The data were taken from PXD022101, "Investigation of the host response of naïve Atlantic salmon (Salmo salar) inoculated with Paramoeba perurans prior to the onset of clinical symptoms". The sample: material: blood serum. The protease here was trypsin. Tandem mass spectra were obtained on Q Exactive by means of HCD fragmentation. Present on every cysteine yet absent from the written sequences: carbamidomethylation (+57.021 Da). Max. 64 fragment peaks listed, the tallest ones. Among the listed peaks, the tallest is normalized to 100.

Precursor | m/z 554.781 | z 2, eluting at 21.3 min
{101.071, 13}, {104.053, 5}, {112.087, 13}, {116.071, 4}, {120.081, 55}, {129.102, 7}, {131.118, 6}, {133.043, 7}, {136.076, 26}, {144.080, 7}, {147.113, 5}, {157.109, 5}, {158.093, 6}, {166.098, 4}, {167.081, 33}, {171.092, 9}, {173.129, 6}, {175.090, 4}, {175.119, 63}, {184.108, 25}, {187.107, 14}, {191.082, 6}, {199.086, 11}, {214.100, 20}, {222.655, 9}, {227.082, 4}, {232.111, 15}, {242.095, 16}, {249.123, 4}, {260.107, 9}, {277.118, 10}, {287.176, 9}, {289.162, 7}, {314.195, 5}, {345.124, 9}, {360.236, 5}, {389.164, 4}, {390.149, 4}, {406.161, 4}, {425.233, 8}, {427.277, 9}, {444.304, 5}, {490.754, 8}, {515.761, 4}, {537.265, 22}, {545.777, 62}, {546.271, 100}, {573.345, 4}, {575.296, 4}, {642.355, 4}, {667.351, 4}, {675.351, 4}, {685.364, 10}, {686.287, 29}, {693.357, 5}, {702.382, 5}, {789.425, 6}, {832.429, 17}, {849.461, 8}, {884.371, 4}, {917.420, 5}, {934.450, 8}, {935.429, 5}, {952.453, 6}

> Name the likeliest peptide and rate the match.
QMFEEIRR 99%

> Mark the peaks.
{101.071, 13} [a1], {104.053, 5} [imm M], {112.087, 13} [imm R-NH3], {116.071, 4} [unknown], {120.081, 55} [imm F], {129.102, 7} [unknown], {131.118, 6} [unknown], {133.043, 7} [unknown], {136.076, 26} [unknown], {144.080, 7} [unknown], {147.113, 5} [unknown], {157.109, 5} [y1-H2O], {158.093, 6} [y1-NH3], {166.098, 4} [unknown], {167.081, 33} [unknown], {171.092, 9} [unknown], {173.129, 6} [unknown], {175.090, 4} [unknown], {175.119, 63} [y1], {184.108, 25} [unknown], {187.107, 14} [unknown], {191.082, 6} [unknown], {199.086, 11} [unknown], {214.100, 20} [unknown], {222.655, 9} [unknown], {227.082, 4} [unknown], {232.111, 15} [a2], {242.095, 16} [b2-H2O], {249.123, 4} [internal FE-CO], {260.107, 9} [b2], {277.118, 10} [internal FE], {287.176, 9} [y4 2+], {289.162, 7} [unknown], {314.195, 5} [y2-NH3], {345.124, 9} [unknown], {360.236, 5} [unknown], {389.164, 4} [b3-H2O], {390.149, 4} [b3-NH3], {406.161, 4} [internal FEE], {425.233, 8} [y6 2+], {427.277, 9} [y3-NH3], {444.304, 5} [y3], {490.754, 8} [y7 2+], {515.761, 4} [unknown], {537.265, 22} [unknown], {545.777, 62} [precursor-H2O 2+], {546.271, 100} [precursor-NH3 2+], {573.345, 4} [y4], {575.296, 4} [unknown], {642.355, 4} [unknown], {667.351, 4} [unknown], {675.351, 4} [unknown], {685.364, 10} [y5-NH3], {686.287, 29} [unknown], {693.357, 5} [unknown], {702.382, 5} [y5], {789.425, 6} [unknown], {832.429, 17} [y6-NH3], {849.461, 8} [y6], {884.371, 4} [unknown], {917.420, 5} [b7-NH3], {934.450, 8} [b7], {935.429, 5} [unknown], {952.453, 6} [unknown]